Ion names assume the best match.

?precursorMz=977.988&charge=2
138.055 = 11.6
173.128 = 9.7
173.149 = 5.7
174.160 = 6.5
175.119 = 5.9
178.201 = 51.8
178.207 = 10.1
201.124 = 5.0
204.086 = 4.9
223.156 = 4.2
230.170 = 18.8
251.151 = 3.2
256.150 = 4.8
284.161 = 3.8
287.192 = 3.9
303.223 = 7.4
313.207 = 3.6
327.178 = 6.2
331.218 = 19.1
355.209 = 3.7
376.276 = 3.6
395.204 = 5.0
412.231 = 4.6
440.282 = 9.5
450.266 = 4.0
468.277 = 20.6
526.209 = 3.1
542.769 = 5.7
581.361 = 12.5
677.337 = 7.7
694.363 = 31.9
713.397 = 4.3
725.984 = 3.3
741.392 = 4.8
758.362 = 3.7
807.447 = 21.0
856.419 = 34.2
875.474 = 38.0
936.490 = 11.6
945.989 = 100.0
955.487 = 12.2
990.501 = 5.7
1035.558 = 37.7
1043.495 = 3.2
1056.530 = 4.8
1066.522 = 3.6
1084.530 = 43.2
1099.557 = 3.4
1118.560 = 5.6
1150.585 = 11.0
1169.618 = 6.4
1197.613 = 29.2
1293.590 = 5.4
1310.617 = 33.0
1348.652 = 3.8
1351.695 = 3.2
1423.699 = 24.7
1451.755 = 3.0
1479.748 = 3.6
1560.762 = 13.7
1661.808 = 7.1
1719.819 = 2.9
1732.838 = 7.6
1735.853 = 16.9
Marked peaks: y1+ +R = 175.119, y7+ = 758.362, y10+ +VEI = 1099.557, b1+ +[TMT6plex]-T = 331.218, b2+ +H = 468.277, b3+ +L = 581.361, b4+ +C[Carbamidomethyl] = 741.392, b5+ +D = 856.419, b6+ +V = 955.487, b7+ +E = 1084.530, b7++ = 542.769, b8+ +I = 1197.613, b10+ +PG = 1351.695, b11+ +Q = 1479.748, y3-CH4SO+ = 355.209, y4-CH4SO+ = 412.231, y7-CH4SO+ = 694.363, y8-CH4SO+ = 807.447, y9-CH4SO+ = 936.490, y10-CH4SO+ = 1035.558, y11-CH4SO+ = 1150.585, y12-CH4SO+ = 1310.617, y13-CH4SO+ = 1423.699, y14-CH4SO+ = 1560.762, b2-H2O+ = 450.266, b7-H2O+ = 1066.522, a1+ = 303.223, a2+ = 440.282, a4+ = 713.397, a7+ = 1056.530, a8+ = 1169.618, a11+ = 1451.755, precursor-CH4SO++ = 945.989, int HLC[Carbamidomethyl]D = 526.209, whole tag = 230.170
Ranked matches:
#1 [TMT6plex]-THLC[Carbamidomethyl]DVEIPGQGPM[Oxidation]R (almost certain, 99%)
Modified residues: a TMT 6/10/11-plex tag on the N-terminus, carbamidomethylation on C4 and oxidation on M14
Chemical formula: C79[13C]4H136N23[15N]O26S2
Calculated monoisotopic mass: 1953.9604 Da
Matched intensity: 69%
Protein's organism: Mus musculus
Precursor neutral mass: 1953.961 Da
Order taken from the database: P9-G10, G12-M14

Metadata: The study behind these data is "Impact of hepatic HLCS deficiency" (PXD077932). Sample organism: Mus musculus. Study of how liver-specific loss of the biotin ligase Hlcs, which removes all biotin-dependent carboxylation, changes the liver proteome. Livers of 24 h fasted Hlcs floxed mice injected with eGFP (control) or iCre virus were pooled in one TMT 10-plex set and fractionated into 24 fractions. Recorded for this sample: run type: fraction series; material: liver; genotype: Hlcs floxed; time: 24 h fasted; tmt mix: eGFP-injected control and iCre-injected Hlcs liver knockout; fraction: 16. Proteolytic enzyme: trypsin. Mass spectrometer: Orbitrap Fusion Lumos. Fragmentation method: HCD.